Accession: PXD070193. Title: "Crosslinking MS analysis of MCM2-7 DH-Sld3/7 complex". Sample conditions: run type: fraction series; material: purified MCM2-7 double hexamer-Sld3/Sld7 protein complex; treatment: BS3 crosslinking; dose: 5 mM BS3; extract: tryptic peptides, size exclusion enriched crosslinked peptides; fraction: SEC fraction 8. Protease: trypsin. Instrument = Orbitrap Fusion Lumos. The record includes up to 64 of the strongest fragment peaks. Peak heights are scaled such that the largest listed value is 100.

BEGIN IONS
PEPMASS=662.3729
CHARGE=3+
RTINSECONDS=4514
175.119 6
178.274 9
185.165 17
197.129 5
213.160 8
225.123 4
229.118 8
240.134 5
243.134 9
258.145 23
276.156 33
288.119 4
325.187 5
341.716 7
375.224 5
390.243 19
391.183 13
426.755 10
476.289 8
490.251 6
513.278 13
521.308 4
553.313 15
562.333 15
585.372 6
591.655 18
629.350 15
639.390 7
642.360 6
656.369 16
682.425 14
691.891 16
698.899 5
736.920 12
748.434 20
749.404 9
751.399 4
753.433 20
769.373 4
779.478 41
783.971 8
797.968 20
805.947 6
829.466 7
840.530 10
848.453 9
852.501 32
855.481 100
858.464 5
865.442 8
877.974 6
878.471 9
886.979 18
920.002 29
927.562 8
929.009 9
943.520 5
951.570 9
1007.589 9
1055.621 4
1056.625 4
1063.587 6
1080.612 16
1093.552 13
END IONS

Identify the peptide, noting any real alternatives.
1) PNLPVTENIDLPPPLLSR: near certain

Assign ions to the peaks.
175.119  y1
325.187  b3
341.716  y6++
390.243  y7++
521.308  b5
585.372  y5
656.369  precursor-H2O+++
682.425  y6
751.399  b7
779.478  y7
865.442  b8
1007.589  y9
1093.552  b10

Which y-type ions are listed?
y1, y5, y6, y7 and y9.

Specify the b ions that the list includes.
b3, b5, b7, b8 and b10.

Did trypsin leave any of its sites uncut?
No missed cleavages.

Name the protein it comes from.
DNA replication licensing factor MCM4 (MCM4, P30665), residues 684 to 701.